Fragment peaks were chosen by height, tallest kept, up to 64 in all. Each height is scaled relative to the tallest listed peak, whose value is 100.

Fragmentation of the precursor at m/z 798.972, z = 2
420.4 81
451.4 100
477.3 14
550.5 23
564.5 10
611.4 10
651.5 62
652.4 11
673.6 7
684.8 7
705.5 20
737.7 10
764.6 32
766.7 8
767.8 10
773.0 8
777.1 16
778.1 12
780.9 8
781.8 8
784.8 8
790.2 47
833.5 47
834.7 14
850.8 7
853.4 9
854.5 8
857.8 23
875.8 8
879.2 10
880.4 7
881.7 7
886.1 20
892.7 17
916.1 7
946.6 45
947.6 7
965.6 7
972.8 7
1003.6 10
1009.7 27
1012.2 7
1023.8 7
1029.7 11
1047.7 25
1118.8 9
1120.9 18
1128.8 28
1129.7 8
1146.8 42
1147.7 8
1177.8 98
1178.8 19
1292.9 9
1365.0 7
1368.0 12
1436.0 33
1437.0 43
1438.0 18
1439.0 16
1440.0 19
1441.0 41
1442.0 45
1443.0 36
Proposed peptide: [TMTpro]-DGPMQITVK[TMTpro] 99%
Modifications: a TMTpro tag on the N-terminus and a TMTpro tag on K9
Formula: C58[13C]14H123N13[15N]4O20S
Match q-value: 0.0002
From protein: Proline-rich protein 11 (PRR11, Q96HE9)
Assigned peaks: y(1) = 451.4, y(8) = 1177.8, b(1) = 420.4, y(3) = 651.5, prec-H2O²⁺ = 790.2, b(5) = 833.5, b(6) = 946.6, b(8) = 1146.8, y(4) = 764.6, b(8)-H2O = 1128.8, b(7) = 1047.7, y(2) = 550.5, b(4) = 705.5, y(8) 13C = 1178.8, y(7) = 1120.9, y(5) = 892.7, b(2) = 477.3, b(7)-H2O = 1029.7, y(3) 13C = 652.4, y(5)-NH3 = 875.8, b(8) 13C = 1147.7, b(6) 13C = 947.6, y(6) = 1023.8

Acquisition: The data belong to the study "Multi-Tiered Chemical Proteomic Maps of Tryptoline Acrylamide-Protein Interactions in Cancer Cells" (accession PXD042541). Derived from Homo sapiens. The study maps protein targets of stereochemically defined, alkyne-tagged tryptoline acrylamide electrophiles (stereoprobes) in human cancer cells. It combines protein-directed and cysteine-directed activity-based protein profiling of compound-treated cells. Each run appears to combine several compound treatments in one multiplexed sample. Experimental condition: strain: Ramos; material: cells. The proteins underwent trypsin digestion. The fragmentation method was CID. Fragment masses are of low resolution, good to about 0.5 m/z.